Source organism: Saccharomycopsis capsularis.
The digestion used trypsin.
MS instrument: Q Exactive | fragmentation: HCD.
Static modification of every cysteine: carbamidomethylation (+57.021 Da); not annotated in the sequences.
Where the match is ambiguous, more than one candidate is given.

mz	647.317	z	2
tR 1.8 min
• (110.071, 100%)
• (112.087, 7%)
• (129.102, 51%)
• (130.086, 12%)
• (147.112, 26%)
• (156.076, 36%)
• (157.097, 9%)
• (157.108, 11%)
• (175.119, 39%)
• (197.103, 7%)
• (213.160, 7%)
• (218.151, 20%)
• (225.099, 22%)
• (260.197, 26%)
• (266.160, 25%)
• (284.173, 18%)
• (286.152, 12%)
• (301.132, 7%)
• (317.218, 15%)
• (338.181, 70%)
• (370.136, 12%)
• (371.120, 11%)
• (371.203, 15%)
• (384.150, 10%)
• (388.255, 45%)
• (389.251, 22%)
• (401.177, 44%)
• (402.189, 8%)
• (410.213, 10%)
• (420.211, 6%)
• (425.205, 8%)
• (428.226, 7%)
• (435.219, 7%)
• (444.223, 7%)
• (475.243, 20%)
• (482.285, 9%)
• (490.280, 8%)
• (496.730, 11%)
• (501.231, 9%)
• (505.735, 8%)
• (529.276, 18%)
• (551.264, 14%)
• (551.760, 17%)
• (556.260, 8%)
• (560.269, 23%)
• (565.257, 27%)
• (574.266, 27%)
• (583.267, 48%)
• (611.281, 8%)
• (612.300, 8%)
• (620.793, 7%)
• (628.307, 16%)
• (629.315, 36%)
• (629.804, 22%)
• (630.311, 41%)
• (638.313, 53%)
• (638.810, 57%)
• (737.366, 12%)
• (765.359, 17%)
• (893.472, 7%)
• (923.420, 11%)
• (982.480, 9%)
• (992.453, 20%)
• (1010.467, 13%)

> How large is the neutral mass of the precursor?
First m/z − 1.00728, then × 2: 1292.619 Da.

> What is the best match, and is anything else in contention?
REDLNHTGSHK, probability 99%

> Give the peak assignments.
imm H = 110.071; imm R-NH3 = 112.087; y1-H2O = 129.102; y1-NH3 = 130.086; y1 = 147.112; int(SH-CO) = 197.103; int(SH) = 225.099; y2-H2O = 266.160; y2 = 284.173; b2 = 286.152; y3 = 371.203; b3-NH3 = 384.150; b3 = 401.177; y4-H2O = 410.213; y4 = 428.226; b9-H2O++ = 496.730; b9++ = 505.735; y5 = 529.276; y10-H2O++ = 560.269; b10-H2O++ = 565.257; b10++ = 574.266; b5-NH3 = 611.281; b5 = 628.307; precursor-H2O++ = 638.313; precursor-NH3++ = 638.810; a6 = 737.366; b6 = 765.359; y8 = 893.472; b8 = 923.420; b9-H2O = 992.453; b9 = 1010.467

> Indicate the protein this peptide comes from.
Tryptophan synthase (DASC09_028090, A0AAV5QL85, Saccharomycopsis crataegensis), residues 368 to 378.